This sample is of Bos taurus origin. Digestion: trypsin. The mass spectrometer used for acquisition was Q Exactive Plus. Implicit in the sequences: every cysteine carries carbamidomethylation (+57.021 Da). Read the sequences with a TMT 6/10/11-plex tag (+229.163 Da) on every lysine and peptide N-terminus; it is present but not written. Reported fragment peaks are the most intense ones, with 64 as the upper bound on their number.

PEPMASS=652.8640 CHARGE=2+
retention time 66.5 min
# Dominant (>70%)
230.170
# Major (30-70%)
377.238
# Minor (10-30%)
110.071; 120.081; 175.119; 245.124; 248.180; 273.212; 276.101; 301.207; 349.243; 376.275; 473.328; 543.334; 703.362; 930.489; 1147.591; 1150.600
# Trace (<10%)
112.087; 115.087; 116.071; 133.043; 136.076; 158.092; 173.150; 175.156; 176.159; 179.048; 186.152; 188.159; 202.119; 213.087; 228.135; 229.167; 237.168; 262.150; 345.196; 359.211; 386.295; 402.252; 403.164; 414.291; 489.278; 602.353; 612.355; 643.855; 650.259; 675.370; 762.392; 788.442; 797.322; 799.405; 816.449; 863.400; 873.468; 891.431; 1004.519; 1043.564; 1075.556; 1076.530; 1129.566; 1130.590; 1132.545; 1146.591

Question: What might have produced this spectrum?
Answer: ALECLGGISR
How sure: 99%

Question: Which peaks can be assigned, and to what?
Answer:
| m/z | ion |
|---|---|
| 112.087 | imm(R-17) |
| 133.043 | imm(C(cam)) |
| 158.092 | y1-17 |
| 175.119 | y1 |
| 228.135 | internal LGG |
| 230.170 | whole tag |
| 245.124 | y2-17 |
| 262.150 | y2 |
| 273.212 | a1 |
| 301.207 | b1 |
| 386.295 | a2 |
| 403.164 | internal LEC |
| 414.291 | b2 |
| 489.278 | y5 |
| 543.334 | b3 |
| 643.855 | prec-18^2 |
| 675.370 | a4 |
| 703.362 | b4 |
| 762.392 | y7 |
| 816.449 | b5 |
| 873.468 | b6 |
| 891.431 | y8 |
| 930.489 | b7 |
| 1004.519 | y9 |
| 1043.564 | b8 |

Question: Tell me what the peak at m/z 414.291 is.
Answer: m/z 414.291 corresponds to b2, i.e. the first 2 residues (AL), charge 1+.